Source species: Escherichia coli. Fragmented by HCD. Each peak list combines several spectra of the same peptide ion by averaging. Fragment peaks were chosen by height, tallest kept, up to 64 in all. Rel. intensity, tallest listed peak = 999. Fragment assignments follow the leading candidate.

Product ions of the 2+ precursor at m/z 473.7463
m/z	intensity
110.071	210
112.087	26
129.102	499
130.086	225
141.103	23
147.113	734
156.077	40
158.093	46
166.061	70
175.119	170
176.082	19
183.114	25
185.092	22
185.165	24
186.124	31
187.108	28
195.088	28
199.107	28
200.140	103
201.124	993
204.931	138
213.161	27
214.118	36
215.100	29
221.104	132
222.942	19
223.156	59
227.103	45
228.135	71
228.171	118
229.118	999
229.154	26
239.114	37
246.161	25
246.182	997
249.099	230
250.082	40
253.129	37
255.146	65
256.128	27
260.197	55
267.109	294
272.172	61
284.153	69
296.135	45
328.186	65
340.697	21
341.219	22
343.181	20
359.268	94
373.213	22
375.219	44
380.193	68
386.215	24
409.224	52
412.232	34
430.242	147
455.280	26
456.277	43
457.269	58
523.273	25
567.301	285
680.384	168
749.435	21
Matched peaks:
| m/z | ion |
|---|---|
| 267.109 | b2 |
| 567.301 | y5 |
| 249.099 | b2-H2O |
| 110.071 | immonium H |
| 175.119 | y1 |
| 680.384 | y6 |
| 430.242 | y4 |
| 284.153 | y5++ |
| 380.193 | b3 |
| 255.146 | y2-NH3 |
| 272.172 | y2 |
| 409.224 | y7++ |
| 158.093 | y1-NH3 |
| 296.135 | internal HGT |
| 239.114 | a2 |
| 412.232 | y4-H2O |
| 256.128 | internal GTP |
| 112.087 | immonium R-NH3 |
| 340.697 | y6++ |
Likeliest peptide: EHLHGTPR
Chance of being right: 99%
Formula: C40H63N15O12; Explained intensity: 25%; From protein: Kdo(2)-lipid A phosphoethanolamine 7''-transferase (eptB, P37661); Location: 473-480; Species: Escherichia coli; Order not shown by the fragments: G5-T6